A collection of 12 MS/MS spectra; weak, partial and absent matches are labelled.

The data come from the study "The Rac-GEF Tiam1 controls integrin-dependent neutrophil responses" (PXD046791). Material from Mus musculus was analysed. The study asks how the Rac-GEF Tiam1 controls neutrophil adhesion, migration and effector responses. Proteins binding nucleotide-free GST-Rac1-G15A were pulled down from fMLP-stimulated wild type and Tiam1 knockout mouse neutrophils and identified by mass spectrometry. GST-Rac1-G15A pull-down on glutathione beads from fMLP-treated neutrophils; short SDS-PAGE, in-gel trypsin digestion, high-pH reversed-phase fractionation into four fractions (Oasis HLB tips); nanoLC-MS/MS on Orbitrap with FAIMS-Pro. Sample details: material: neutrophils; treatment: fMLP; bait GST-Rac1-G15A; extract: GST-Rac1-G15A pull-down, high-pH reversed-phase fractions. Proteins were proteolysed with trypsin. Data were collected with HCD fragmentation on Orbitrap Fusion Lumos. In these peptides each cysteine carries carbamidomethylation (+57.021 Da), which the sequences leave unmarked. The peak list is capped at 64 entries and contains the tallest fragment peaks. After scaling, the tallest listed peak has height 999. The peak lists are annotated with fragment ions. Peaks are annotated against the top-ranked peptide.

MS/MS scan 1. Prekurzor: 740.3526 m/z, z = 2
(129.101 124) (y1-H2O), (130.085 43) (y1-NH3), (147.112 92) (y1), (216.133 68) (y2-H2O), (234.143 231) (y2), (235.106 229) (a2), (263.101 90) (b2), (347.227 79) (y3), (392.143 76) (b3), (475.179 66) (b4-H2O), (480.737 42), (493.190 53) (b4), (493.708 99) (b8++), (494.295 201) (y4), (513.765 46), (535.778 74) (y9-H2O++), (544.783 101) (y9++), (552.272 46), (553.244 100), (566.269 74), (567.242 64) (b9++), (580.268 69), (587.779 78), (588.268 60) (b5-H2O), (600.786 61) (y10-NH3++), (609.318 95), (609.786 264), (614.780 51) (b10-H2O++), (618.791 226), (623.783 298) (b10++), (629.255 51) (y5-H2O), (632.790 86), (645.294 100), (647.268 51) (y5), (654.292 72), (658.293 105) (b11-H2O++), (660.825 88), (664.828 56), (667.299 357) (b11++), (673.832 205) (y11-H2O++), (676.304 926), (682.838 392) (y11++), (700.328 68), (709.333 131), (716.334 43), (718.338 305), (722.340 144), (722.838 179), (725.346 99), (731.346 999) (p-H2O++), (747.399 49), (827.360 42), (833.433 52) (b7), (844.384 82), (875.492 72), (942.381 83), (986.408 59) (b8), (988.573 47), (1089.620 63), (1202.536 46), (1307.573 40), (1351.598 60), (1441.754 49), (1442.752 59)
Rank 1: DFETLKVDFLSK with a calcium ion in place of two protons (+37.947 Da); the site is not settled, 90%

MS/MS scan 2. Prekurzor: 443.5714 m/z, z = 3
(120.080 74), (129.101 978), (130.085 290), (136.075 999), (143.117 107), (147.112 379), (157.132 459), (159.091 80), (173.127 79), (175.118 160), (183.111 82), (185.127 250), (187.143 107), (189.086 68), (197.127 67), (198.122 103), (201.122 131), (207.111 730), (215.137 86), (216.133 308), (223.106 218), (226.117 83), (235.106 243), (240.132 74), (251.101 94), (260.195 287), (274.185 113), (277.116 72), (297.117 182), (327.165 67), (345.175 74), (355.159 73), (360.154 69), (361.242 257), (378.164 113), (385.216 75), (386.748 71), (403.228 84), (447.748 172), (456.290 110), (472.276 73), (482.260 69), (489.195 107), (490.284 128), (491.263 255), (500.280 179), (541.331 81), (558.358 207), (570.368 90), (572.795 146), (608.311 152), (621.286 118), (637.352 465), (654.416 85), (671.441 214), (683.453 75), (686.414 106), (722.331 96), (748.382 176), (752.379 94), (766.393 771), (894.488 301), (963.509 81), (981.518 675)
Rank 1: unknown

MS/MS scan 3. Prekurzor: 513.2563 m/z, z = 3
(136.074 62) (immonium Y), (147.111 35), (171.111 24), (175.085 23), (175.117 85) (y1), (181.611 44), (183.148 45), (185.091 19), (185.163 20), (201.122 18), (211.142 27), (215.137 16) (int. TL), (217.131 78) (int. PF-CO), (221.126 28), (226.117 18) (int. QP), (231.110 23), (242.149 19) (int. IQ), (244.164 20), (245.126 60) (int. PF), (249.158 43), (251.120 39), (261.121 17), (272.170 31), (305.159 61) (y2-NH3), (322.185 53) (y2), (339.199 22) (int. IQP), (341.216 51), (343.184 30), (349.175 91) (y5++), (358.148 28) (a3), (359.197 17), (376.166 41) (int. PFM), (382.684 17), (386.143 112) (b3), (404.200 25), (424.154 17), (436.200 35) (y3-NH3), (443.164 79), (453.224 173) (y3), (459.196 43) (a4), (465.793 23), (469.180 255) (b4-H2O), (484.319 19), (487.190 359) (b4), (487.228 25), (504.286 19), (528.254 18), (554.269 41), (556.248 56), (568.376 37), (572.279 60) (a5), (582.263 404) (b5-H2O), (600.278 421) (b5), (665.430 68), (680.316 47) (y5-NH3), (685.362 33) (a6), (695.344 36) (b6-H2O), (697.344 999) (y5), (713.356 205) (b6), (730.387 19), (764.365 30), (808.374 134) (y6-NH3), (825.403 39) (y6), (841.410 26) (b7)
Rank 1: [Formyl]-YGHTLIQPFMFR, 85%
Modifications: formylation on the N-terminus; Monoisotopic mass: 1536.7548 Da

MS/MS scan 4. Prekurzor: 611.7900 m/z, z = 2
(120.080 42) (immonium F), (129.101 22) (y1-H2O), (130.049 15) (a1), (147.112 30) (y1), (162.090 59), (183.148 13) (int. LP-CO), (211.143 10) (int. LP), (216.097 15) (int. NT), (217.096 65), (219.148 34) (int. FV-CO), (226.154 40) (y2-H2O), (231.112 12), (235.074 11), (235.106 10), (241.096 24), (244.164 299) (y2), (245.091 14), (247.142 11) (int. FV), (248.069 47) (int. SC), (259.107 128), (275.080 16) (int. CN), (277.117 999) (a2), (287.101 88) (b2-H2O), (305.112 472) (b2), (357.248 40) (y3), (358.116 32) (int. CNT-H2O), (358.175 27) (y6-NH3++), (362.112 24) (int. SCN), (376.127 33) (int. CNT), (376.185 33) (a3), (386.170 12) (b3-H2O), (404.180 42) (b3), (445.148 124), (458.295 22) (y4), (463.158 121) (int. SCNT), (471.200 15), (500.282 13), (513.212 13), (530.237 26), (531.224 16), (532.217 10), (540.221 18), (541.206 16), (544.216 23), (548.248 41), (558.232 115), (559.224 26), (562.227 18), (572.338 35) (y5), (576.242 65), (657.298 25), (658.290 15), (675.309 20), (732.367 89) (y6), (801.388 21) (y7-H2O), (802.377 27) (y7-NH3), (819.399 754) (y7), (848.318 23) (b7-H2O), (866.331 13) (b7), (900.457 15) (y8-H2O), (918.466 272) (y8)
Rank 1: [Acetyl]-DFVSCNTLPK, 55%

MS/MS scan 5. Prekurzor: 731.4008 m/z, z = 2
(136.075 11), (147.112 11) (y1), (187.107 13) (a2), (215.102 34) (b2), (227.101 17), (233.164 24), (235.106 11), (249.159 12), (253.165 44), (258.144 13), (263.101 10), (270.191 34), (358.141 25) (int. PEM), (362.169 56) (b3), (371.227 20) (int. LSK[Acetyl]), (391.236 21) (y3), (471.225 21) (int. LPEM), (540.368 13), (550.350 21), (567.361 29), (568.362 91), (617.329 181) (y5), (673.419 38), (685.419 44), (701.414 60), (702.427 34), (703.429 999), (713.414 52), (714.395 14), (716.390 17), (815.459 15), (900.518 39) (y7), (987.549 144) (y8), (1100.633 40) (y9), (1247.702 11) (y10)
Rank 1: VDFLSK[Acetyl]LPEMLK, 90%
Modifications: acetylation on K6; Monoisotopic mass: 1460.7949 Da

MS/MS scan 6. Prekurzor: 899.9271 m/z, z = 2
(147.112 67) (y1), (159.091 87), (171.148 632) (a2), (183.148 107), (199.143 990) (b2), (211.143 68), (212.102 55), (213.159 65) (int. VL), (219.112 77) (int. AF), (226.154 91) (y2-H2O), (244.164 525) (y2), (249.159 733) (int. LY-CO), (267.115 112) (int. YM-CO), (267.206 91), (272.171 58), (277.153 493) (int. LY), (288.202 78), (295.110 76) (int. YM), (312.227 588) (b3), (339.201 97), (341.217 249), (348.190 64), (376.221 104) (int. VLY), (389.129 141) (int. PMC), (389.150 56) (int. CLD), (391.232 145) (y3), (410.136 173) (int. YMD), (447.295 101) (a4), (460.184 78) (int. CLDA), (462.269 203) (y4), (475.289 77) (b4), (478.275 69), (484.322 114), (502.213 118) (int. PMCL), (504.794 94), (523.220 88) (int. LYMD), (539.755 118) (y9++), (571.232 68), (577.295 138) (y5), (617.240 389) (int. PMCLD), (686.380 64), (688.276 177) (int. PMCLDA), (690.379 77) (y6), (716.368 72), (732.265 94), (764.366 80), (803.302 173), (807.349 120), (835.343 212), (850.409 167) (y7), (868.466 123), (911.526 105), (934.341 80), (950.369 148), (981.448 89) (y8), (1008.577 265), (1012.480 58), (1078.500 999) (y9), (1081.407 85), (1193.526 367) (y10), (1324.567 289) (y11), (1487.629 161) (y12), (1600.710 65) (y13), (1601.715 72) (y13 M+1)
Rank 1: VVLYMDPMCLDAFPK, 99%
Modifications: only the fixed ones; Monoisotopic mass: 1797.8504 Da

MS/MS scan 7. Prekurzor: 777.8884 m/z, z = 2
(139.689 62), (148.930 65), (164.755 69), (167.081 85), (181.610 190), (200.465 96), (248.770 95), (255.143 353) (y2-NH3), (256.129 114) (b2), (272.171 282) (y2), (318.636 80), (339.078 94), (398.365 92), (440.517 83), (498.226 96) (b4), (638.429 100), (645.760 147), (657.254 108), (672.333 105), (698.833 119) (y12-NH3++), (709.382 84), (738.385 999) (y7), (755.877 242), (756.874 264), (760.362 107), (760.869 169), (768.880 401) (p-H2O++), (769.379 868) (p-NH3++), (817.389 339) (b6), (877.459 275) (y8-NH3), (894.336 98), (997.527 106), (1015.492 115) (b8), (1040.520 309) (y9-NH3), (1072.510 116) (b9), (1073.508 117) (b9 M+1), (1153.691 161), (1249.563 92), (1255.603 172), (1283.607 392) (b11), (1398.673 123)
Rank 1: [Formyl]-LNNQYRPTGPNPR, 85%
Modifications: formylation on the N-terminus; Monoisotopic mass: 1553.7699 Da

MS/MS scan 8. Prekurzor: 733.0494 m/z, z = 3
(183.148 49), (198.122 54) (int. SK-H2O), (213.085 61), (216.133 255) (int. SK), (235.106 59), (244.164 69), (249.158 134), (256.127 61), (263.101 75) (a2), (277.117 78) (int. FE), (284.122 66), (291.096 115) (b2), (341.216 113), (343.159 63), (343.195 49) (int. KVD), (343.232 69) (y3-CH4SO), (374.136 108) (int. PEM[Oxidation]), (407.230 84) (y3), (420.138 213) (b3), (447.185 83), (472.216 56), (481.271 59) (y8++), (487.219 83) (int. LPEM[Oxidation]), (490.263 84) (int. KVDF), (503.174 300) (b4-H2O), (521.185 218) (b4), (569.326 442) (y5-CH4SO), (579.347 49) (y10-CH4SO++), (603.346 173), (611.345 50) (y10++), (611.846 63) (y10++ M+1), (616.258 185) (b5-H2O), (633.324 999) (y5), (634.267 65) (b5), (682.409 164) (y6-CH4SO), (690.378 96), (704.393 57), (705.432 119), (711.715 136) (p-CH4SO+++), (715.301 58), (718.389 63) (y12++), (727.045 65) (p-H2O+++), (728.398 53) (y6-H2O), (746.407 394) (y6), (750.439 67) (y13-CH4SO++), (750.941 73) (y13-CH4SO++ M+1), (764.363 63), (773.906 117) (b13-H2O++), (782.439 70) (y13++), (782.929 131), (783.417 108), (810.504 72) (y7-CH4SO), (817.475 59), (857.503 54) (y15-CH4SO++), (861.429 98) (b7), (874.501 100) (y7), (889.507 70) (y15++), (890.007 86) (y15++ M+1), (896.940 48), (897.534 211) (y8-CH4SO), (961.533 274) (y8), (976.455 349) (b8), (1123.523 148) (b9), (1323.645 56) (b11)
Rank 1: [Formyl]-DFETLKVDFLSKLPEM[Oxidation]LK, 80%

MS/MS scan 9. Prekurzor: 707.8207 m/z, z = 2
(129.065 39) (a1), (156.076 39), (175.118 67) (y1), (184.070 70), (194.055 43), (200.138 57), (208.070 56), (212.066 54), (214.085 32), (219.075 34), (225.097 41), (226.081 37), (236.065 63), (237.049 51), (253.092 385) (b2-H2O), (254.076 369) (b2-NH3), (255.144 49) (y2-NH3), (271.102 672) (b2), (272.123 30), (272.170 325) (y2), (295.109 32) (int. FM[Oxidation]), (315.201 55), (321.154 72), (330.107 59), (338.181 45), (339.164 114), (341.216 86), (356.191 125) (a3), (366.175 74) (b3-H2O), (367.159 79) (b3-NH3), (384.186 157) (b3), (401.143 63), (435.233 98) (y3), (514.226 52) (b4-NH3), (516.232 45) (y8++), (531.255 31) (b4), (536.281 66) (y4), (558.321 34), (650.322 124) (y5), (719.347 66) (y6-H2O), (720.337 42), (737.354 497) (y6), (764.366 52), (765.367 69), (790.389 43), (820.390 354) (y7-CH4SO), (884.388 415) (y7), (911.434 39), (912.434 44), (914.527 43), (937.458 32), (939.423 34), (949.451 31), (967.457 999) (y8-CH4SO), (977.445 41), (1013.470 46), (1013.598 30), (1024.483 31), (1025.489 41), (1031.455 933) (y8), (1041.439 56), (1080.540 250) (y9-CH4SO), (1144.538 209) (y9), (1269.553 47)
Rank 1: [Acetyl]-NNIFM[Oxidation]SNTYPR, 30%

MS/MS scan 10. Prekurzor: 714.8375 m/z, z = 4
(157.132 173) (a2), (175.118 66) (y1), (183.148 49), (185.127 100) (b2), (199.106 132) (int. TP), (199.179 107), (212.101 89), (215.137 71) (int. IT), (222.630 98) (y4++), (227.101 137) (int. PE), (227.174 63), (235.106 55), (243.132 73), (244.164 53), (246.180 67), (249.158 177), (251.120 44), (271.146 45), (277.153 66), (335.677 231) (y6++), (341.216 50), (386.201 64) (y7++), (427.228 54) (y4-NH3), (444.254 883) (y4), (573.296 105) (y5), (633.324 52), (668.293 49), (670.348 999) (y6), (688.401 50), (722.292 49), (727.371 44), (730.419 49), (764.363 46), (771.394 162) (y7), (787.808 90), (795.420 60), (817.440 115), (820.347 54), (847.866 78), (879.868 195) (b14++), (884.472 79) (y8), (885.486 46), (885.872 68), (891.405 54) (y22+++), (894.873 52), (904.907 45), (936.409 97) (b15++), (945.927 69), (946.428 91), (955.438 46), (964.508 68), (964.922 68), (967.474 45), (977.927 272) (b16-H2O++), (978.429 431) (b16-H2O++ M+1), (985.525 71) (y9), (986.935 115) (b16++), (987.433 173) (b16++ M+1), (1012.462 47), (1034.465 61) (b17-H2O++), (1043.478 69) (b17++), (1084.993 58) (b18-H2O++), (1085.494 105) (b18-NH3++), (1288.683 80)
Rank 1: ALMFM[Oxidation]QWGQFLDHDITLTPEPATR, carrying a sodium ion in place of a proton (+21.982 Da) at an undetermined site, 15%; alternatively ALM[Oxidation]FMQWGQFLDHDITLTPEPATR + a sodium ion in place of a proton (+21.982 Da) (site open), 15%
Too few site-determining ions to place the modification firmly.

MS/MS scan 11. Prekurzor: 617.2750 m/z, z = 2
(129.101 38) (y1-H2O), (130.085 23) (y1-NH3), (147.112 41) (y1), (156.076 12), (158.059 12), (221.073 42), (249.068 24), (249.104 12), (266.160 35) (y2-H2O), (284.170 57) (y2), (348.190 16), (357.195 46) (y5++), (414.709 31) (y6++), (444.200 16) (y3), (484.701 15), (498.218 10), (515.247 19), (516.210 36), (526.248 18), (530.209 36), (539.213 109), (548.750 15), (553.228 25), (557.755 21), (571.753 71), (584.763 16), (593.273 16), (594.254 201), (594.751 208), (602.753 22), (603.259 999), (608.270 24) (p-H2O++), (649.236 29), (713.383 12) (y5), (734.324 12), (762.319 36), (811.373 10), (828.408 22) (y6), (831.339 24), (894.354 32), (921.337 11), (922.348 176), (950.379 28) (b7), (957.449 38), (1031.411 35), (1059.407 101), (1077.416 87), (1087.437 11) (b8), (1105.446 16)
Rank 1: M[Oxidation]FE[Dehydrated]DRLCHK, 25%

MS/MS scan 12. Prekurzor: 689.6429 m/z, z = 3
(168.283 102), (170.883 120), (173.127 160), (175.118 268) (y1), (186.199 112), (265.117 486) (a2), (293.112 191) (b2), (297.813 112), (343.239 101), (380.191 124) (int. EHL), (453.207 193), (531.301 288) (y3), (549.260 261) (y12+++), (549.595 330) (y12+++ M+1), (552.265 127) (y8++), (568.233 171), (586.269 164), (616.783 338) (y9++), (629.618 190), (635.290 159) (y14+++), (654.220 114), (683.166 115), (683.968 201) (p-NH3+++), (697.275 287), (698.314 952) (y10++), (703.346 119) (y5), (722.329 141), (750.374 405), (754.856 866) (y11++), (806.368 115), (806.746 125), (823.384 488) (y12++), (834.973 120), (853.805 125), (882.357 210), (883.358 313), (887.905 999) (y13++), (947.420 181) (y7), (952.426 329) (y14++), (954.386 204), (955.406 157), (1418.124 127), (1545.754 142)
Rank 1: YEEHLYERDEGDK[Acetyl]WR, 85%
Modifications: acetylation on K13; Monoisotopic mass: 2065.9130 Da